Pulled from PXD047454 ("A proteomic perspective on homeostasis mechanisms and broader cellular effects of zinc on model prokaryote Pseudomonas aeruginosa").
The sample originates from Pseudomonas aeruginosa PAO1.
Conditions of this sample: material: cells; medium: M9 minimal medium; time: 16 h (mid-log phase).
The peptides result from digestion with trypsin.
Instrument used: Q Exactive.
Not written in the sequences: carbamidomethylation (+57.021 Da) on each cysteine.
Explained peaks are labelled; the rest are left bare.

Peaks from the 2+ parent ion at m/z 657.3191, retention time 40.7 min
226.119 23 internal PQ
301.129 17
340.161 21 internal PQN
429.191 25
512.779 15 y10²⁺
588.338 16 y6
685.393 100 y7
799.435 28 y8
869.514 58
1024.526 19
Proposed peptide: SDSPQNPGPSSLK, 0.90
Mods: none; Error: -1.7 ppm; Cleavages seen: 4 of 12; From protein: ATP-dependent lipid A-core flippase (msbA, Q9HUG8); Species: Pseudomonas aeruginosa